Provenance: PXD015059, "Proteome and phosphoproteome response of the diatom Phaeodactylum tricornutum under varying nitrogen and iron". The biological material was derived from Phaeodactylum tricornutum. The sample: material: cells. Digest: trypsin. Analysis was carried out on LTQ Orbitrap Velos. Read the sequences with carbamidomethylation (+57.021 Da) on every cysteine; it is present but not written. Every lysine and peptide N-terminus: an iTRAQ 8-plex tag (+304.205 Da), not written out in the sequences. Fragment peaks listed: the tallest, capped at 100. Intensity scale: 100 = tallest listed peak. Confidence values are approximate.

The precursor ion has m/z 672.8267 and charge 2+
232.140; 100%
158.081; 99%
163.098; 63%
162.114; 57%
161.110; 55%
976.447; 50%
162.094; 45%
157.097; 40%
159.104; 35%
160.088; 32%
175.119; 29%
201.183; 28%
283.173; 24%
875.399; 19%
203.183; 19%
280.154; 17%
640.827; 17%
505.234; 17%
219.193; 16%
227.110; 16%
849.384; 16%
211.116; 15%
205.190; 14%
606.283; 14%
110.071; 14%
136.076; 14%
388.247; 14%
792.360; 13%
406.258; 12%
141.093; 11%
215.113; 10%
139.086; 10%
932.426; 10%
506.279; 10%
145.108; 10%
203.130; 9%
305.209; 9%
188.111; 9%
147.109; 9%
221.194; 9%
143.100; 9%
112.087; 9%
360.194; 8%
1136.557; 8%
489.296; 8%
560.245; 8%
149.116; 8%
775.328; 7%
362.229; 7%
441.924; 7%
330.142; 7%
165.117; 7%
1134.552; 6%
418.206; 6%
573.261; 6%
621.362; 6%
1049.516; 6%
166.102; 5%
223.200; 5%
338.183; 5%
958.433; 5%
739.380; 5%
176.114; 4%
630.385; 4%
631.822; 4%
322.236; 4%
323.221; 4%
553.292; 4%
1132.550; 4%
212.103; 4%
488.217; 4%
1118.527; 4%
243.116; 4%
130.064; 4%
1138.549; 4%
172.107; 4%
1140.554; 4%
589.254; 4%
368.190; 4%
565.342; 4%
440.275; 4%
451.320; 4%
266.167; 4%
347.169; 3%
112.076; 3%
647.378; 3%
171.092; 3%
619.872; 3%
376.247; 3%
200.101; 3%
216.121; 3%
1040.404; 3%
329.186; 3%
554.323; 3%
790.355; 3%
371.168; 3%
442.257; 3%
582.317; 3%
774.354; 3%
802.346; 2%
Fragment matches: 175.119 [y1 +R], 232.140 [y2 +G], 347.169 [y3 +D], 418.206 [y4 +A], 505.234 [y5 +S], 606.283 [y6 +T], 792.360 [y7 +W], 406.258 [b1 +T], 553.292 [b2 +M[Oxidation]], 739.380 [b3 +W], 215.113 [y2-NH3], 330.142 [y3-NH3], 488.217 [y5-NH3], 589.254 [y6-NH3], 774.354 [y7-H2O], 775.328 [y7-NH3], 875.399 [y8-CH4SO], 489.296 [b2-CH4SO], 1049.516 [b7-CH4SO], 640.827 [precursor-CH4SO++], 112.087 [Imm-R-NH3]
First choice: TM[Oxidation]WTSADGR - 99%
Modifications: oxidation on M2
Mass error: -4.3 ppm
Matched intensity: 23%
From protein: Flavodoxin (PHATRDRAFT_46972, B7G203)
Neutral mass: 1343.639 Da
Residues the ladder does not order: none